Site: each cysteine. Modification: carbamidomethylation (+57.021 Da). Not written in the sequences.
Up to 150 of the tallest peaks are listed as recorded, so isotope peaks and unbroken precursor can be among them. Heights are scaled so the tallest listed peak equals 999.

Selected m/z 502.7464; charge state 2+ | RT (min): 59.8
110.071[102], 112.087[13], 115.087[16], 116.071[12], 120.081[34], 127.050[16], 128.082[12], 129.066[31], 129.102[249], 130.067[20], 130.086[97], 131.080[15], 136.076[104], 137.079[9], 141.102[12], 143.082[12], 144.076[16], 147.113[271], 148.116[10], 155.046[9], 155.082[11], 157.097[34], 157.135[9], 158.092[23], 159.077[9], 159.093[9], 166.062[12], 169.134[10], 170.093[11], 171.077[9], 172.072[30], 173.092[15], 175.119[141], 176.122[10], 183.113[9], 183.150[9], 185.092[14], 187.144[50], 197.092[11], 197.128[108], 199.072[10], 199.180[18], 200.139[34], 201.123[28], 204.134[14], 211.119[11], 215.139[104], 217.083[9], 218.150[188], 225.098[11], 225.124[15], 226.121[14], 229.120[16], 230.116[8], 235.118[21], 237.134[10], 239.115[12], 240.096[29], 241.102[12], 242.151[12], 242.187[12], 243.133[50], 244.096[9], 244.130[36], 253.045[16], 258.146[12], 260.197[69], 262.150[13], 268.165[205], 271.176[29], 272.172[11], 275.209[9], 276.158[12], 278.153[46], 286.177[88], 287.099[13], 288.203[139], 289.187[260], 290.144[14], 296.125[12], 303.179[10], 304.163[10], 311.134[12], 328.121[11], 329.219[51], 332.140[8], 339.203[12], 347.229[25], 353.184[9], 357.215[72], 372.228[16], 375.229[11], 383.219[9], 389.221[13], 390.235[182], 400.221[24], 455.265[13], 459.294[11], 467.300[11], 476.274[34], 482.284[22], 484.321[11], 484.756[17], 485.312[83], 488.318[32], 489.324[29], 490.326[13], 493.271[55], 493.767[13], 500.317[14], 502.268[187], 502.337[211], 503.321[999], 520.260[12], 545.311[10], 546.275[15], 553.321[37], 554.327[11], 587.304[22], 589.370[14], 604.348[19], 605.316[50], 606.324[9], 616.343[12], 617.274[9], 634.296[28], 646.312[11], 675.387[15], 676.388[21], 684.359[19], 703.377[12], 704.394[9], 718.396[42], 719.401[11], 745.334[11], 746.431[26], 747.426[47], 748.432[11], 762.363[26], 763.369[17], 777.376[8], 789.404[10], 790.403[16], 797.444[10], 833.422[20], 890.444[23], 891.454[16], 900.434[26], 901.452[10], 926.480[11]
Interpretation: NGDLEESLK
Est. probability: 99%
Other contenders: none
Chemical formula: C41H69N11O18
Monoisotopic mass: 1003.4822 Da
Mass error: -3.9 ppm
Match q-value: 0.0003
Organism: Mus musculus
Measured neutral mass: 1003.478 Da
Residues whose order the peaks leave open: none
Assigned peaks:
147.113	y1
260.197	y2
347.229	y3
476.274	y4
605.316	y5
718.396	y6
833.422	y7
890.444	y8
172.072	b2
287.099	b3
129.102	y1-H2O
130.086	y1-NH3
242.187	y2-H2O
329.219	y3-H2O
587.304	y5-H2O
155.046	b2-NH3
144.076	a2
148.116	y1+i
606.324	y5+i
719.401	y6+i
891.454	y8+i
Probably mixed in: SPPHCELMAGHLR, 3+, precursor 502.24. Ions: y1 175.119, b2 185.092, y2 288.203, y4 482.284, y5 553.321, y6 684.359, y7 797.444

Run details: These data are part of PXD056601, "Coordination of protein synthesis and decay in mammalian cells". The specimen is from Mus musculus. Protease: trypsin. Mass spectrometer Orbitrap Exploris 480, fragmentation HCD.